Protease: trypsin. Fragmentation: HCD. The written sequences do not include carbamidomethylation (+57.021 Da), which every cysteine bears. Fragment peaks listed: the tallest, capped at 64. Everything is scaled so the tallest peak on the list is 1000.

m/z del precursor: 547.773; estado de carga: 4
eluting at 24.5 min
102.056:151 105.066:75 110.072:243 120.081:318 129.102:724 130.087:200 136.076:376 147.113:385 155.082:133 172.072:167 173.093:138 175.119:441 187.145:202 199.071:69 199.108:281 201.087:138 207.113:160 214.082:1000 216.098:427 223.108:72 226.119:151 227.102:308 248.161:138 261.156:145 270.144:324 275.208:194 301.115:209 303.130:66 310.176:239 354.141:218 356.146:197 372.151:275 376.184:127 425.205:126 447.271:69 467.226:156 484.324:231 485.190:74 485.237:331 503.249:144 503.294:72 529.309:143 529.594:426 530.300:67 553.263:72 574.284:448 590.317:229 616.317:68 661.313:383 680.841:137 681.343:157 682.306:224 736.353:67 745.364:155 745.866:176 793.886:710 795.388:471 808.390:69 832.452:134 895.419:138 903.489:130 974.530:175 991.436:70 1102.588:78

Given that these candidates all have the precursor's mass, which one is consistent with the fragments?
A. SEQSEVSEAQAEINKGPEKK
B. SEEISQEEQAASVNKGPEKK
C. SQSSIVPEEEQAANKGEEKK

Choose C, SQSSIVPEEEQAANKGEEKK. Matched b and y ions by option: 2 for A, 3 for B and 15 for C.

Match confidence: firm
Peak annotations:
ion	m/z
y1	147.113
y2	275.208
y5	590.317
y7	832.452
y8	903.489
y9	974.530
y10	1102.588
y11^2+	616.317
y12^2+	680.841
y13^2+	745.364
y14^2+	793.886
y14^3+	529.594
b2	216.098
b3	303.130
b5	503.249
y1-H2O	129.102
y1-NH3	130.087
y13-H2O^2+	736.353
b2-NH3	199.071
b4-H2O	372.151
b5-H2O	485.237
int PEE	356.146
int PEEE	485.190
imm(E)	102.056
y12^2+ 13C	681.343
y13^2+ 13C	745.866